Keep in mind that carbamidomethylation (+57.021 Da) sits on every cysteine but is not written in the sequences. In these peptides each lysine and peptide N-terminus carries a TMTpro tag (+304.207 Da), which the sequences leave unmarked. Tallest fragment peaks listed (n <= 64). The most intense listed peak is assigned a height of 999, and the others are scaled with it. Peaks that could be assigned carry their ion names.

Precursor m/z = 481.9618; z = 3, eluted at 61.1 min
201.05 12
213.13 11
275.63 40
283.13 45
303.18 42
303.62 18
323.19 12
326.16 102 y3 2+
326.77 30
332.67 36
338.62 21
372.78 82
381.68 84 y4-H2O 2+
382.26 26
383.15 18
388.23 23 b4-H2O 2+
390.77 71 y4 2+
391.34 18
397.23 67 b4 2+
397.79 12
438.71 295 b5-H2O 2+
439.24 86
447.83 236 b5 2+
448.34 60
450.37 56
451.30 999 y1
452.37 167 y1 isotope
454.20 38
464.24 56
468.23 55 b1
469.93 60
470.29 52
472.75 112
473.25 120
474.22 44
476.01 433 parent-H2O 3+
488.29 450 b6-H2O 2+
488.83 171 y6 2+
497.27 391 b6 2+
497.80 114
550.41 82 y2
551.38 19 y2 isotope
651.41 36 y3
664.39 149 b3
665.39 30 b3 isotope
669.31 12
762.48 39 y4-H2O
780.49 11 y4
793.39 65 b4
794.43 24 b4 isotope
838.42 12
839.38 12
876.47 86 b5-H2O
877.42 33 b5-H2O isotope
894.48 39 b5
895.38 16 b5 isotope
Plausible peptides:
1) YPVETVK	firm
Mods: only the fixed ones; Molecular formula: C55[13C]14H112N10[15N]4O18; Calculated monoisotopic mass: 1442.8630 Da; Matched intensity: 77%; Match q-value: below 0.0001; Organism: Streptomyces formicae; Neutral mass: 1442.864 Da

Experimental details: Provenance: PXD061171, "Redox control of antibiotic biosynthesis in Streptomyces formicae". Taxon: Streptomyces formicae. Recorded for this sample: material: whole-cell biomass; medium: SFM agar; time: 5 days growth. Protein digestion was performed with trypsin. The mass spectrometer used was Orbitrap Eclipse, with CID as the fragmentation method. Low-resolution MS/MS; allow 0.5 m/z on fragment masses.